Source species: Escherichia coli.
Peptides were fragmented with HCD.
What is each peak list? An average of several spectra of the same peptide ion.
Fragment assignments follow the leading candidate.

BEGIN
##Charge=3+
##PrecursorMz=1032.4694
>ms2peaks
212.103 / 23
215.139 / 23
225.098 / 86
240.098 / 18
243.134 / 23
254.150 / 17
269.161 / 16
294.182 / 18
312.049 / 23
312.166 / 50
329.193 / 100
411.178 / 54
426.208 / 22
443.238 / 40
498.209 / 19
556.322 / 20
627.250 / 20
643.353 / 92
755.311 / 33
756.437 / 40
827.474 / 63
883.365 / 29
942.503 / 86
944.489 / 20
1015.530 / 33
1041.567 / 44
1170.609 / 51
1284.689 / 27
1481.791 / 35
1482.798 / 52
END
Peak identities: 329.193 (y_3 +PGR), 443.238 (y_4 +N), 556.322 (y_5 +L), 643.353 (y_6 +S), 756.437 (y_7 +L), 827.474 (y_8 +A), 942.503 (y_9 +D), 1041.567 (y_10 +V), 1170.609 (y_11 +E), 1481.791 (y_14 +PTL), 225.098 (b_2 +SH), 411.178 (b_3 +W), 498.209 (b_4 +S), 627.250 (b_5 +E), 755.311 (b_6 +Q), 883.365 (b_7 +Q), 312.166 (y_3-NH3), 426.208 (y_4-NH3), 212.103 (internal NP), 215.139 (internal TL), 243.134 (internal LE), 1482.798 (y_14 13C)
Call: SHWSEQQQNN(deam)DN(deam)GSPTLEVDALSLNPGR (about even); or SHWSEQQQN(deam)NDN(deam)GSPTLEVDALSLNPGR (about even); or SHWSEQQQN(deam)N(deam)DNGSPTLEVDALSLNPGR (less likely)
Too few site-determining ions to place the modification firmly.